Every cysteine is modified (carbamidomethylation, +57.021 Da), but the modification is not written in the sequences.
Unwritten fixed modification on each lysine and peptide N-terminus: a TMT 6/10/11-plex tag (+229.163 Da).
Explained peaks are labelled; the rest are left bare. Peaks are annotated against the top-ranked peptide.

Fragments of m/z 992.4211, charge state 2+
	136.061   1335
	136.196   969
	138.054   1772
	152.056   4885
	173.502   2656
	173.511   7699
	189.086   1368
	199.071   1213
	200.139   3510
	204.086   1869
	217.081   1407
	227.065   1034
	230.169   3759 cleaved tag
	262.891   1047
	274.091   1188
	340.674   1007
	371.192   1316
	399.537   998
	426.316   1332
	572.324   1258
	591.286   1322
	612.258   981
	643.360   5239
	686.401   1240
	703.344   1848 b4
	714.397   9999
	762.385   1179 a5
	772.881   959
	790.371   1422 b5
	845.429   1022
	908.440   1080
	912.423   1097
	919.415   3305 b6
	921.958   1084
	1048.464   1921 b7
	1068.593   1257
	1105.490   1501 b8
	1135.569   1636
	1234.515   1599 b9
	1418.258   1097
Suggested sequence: SQEESEEGEEDATSEV
Match confidence: 0.85
Also possible: -
Modifications: only the fixed ones; Mass error: -0.1 ppm; Share of listed intensity explained: 20%; Backbone bonds with an ion: 6 of 15; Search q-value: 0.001; Observed mass: 1982.828 Da; Cleavage: one end was not made by the enzyme; Order taken from the database: S1-E4, E10-V16

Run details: Sample from Homo sapiens. Sample details: material: pituitary tumour tissue; clinical group: non-functioning pituitary tumour; extract: TiO2 phosphopeptide enrichment; tmt channels: non-invasive/non-recurrent (126), invasive (127, 129), recurrent (130); fraction: bRPLC fraction 5. The proteins underwent trypsin digestion. For these measurements the instrument was LTQ Orbitrap and fragmentation was done by HCD.